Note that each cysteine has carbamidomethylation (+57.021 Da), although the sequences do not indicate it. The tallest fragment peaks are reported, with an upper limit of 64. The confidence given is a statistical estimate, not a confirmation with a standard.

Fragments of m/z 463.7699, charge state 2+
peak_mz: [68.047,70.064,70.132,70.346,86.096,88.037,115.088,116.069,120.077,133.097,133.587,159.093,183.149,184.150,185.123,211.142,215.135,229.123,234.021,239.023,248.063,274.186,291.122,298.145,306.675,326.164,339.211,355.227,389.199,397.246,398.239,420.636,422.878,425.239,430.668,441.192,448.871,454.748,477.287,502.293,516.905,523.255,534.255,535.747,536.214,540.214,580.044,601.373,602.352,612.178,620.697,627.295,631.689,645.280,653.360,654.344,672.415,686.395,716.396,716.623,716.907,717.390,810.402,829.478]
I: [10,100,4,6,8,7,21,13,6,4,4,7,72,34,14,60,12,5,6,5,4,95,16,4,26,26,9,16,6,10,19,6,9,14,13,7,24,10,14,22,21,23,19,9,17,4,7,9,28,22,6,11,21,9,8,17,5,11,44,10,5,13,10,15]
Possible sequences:
#1 PLDVIDVR (prob. 98%)
PTMs: none
Monoisotopic mass: 925.5233 Da
Matched intensity: 42%
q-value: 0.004
Source protein: UPF0212 protein HFX_1622 (HFX_1622, I3R518)
Termini: one end was not made by the enzyme
Annotated peaks: 70.064: imm P, 86.096: imm L/I, 183.149: a2, 211.142: b2, 274.186: y2, 397.246: a4, 425.239: b4, 502.293: y4, 601.373: y5, 653.360: b6, 716.396: y6, 829.478: y7

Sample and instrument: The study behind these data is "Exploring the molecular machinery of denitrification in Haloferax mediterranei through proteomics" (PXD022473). The sample was obtained from Haloferax mediterranei ATCC 33500. Recorded for this sample: strain: R-4 (ATCC 33500); material: membrane fraction (detergent micelles); genotype: wild type; treatment: anaerobic with 50 mM nitrate (denitrifying); time: 6 days anaerobic incubation; medium: 20% salt water with 0.5% yeast extract; extract: Triton X-100 solubilised membrane proteins; method: reversed-phase peptide LC, positive ESI QTOF, Auto MS/MS. Enzyme: trypsin. The fragments were produced by CID.